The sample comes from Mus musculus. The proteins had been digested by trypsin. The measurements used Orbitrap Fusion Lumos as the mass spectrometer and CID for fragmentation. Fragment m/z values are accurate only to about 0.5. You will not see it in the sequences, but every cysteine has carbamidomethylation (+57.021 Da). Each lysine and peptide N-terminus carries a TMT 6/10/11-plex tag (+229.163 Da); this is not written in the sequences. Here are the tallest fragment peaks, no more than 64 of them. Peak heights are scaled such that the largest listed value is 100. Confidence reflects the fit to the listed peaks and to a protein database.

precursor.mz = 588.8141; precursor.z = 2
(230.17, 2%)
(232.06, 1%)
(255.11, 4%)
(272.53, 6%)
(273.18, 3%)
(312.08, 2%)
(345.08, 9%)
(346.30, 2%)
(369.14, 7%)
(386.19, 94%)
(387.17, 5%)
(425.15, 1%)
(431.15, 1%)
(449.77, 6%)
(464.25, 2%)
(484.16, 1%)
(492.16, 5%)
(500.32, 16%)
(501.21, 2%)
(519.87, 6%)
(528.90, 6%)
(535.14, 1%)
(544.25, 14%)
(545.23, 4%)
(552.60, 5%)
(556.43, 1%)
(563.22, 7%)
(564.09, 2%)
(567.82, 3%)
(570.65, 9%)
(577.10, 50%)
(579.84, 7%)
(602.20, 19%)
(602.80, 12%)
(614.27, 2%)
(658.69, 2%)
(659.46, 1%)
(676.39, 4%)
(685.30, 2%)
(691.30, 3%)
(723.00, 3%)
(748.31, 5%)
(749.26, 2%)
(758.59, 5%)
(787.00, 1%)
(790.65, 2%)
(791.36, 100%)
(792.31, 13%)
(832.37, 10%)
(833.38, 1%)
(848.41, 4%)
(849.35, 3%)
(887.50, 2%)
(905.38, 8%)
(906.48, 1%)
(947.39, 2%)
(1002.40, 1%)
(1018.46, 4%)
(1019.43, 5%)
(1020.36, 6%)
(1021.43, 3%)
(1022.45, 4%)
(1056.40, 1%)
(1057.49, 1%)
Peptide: DFALDGGPR, 0.99
Modified residues: only the fixed ones | Molecular formula: C49[13C]4H82N13[15N]O16 | Monoisotopic mass: 1175.6138 Da | Mass error: -0.1 ppm | Intensity explained: 54% | Organism: Mus musculus | Neutral mass: 1175.614 Da
Fragment ions: 255.11 is y2-NH3; 345.08 is b1; 369.14 is y4-NH3; 386.19 is y4; 387.17 is y4 isotope; 492.16 is b2; 563.22 is b3; 564.09 is b3 isotope; 579.84 is prec-H2O 2+; 676.39 is b4; 791.36 is b5; 792.31 is b5 isotope; 832.37 is y8; 833.38 is y8 isotope; 848.41 is b6; 905.38 is b7; 906.48 is b7 isotope